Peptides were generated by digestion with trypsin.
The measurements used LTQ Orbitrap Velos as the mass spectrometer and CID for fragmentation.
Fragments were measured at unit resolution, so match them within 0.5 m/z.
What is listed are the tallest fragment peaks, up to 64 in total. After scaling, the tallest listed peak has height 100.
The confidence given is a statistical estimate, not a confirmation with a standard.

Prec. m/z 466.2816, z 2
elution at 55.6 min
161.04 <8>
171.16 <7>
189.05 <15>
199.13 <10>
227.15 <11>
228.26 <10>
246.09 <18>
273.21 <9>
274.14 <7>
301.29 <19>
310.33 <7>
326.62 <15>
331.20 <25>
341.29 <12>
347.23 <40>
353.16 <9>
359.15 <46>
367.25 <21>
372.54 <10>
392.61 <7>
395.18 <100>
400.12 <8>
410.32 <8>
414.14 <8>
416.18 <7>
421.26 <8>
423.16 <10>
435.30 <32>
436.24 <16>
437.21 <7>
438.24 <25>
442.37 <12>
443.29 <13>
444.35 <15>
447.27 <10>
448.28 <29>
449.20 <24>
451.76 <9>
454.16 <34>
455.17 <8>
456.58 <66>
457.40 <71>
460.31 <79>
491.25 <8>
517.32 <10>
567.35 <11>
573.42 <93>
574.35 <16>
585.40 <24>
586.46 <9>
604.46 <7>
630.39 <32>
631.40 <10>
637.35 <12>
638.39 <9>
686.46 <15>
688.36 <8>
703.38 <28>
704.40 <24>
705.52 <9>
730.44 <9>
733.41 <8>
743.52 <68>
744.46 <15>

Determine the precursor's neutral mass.
The expression (m/z − 1.00728) × 2 evaluates to 930.549 Da.

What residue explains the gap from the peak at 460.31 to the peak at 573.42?
Peak-to-peak difference 113.11; matches leucine or isoleucine (L/I), residue mass 113.08.

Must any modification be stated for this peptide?
No modifications to list.

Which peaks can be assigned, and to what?
- y3 +TAR, 347.23
- y4 +I, 460.31
- y5 +L, 573.42
- y7 +GL, 743.52
- b2 +TS, 189.05
- b4 +GL, 359.15
- b6 +LI, 585.40
- y4-NH3, 443.29
- b2-H2O, 171.16
- b4-H2O, 341.29
- b6-H2O, 567.35
- a2, 161.04
- b3 or y2, 246.09
- y6 or b7, 686.46
- precursor-H2O 2+, 457.40
- y5 isotope, 574.35
- b6 isotope, 586.46
- y7 isotope, 744.46

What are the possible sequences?
TSGLLITAR
Certainty: very high, 99%
Next best: none close

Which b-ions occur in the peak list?
b2, b4 and b6.